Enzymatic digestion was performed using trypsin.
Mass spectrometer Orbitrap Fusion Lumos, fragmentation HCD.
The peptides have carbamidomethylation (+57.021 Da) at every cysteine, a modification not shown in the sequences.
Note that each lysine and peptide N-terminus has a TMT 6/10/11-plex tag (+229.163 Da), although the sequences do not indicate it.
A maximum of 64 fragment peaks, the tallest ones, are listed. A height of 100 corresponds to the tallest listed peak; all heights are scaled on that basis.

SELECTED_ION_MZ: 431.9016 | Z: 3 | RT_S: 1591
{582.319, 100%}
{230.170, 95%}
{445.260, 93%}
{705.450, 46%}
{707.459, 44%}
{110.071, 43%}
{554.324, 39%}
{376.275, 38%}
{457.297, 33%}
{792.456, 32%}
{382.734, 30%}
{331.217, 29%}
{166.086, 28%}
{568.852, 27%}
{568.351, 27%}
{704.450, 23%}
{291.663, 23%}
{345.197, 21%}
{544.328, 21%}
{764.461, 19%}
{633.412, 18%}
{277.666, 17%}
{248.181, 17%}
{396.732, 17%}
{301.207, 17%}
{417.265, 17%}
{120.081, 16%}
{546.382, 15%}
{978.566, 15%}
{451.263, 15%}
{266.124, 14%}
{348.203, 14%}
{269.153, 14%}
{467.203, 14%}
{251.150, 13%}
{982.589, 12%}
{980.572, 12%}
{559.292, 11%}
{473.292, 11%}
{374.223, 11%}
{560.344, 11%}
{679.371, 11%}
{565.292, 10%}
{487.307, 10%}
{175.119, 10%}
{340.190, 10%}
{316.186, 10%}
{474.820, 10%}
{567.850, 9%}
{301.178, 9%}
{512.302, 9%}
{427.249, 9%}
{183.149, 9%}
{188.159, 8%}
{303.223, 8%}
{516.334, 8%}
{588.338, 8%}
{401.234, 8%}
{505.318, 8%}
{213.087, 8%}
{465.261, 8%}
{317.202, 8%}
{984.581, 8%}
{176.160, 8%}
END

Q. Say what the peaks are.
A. 166.086 y1+ | 331.217 b1+ | 445.260 b2+ | 582.319 b3+ | 291.663 b3++ | 679.371 b4+ | 340.190 b4++ | 792.456 b5+ | 396.732 b5++ | 465.261 b6++ | 427.249 b2-H2O+ | 565.292 b3-NH3+ | 303.223 a1+ | 417.265 a2+ | 554.324 a3+ | 764.461 a5+ | 348.203 internal HPL | 110.071 imm H | 120.081 imm F | 230.170 cleaved tag

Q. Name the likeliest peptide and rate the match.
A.
1) TNHPLHQAF (99%)